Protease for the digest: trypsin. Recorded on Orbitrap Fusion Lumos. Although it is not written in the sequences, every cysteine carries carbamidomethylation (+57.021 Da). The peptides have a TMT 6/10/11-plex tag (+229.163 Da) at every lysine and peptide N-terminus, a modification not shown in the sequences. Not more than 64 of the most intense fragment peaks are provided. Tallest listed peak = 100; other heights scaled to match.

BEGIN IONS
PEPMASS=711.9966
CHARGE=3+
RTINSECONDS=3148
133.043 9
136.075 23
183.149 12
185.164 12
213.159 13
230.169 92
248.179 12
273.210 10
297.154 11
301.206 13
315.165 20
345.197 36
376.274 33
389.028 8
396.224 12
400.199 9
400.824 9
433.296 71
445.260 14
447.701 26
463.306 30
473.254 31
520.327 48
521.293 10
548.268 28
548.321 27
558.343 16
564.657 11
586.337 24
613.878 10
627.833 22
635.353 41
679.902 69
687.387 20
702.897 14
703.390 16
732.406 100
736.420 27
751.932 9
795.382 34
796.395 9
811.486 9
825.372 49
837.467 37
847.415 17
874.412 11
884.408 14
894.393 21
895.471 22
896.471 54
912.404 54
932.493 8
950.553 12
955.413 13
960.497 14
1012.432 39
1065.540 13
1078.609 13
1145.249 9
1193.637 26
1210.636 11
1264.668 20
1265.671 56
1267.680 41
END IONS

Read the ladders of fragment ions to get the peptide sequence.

For precursor m/z 711.9966 and charge 3+: neutral mass 2132.968 Da.

y series read C-terminus first; origin at water plus a proton (19.018):
y1 376.274: +357.256 = K(+229.16)
y2 433.296: +57.022 = G
y3 548.321: +115.025 = D
y4 635.353: +87.032 = S
y5 795.382: +160.029 = C(+57.02)
y6 955.413: +160.031 = C(+57.02)
y7 1012.432: +57.019 = G
Taking the last y ion from MH+ leaves 1121.54 = an unassigned stretch

The b series is read from the N-terminus and starts from a proton (1.007):
b1 301.206: +300.199 = A with the terminal +229.16
b3 548.268: +247.062 = perhaps C(+57.02) + S (order unknown)
b5 825.372: +277.104 = perhaps N + Y (order unknown)
b6 912.404: +87.032 = S

The complement of y 1012.432 lies 210.15 from b 912.404: perhaps L/I + P (order unknown)

Reading, N- to C-terminus: A<gap 247.062><gap 277.104>S<gap 210.15>GCCSDGK (unresolved stretches are given as masses).

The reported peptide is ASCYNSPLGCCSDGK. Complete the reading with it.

The gap of 247.062 is SC[Carbamidomethyl], calculated 247.063.
The gap of 277.104 is YN, calculated 277.106.
The gap of 210.15 is PL, calculated 210.137.
The whole peptide comes to 2132.969 Da, against 2132.968 measured.

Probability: 0.99
Peak annotations: 133.04: imm. C(cam) | 136.08: imm. Y | 230.17: tag ion | 273.21: a(1) | 301.21: b(1) | 376.27: y(1) | 433.30: y(2) | 548.27: b(3) | 548.32: y(3) | 635.35: y(4) | 795.38: y(5) | 825.37: b(5) | 884.41: a(6) | 894.39: b(6)-H2O | 912.40: b(6) | 955.41: y(6) | 1012.43: y(7)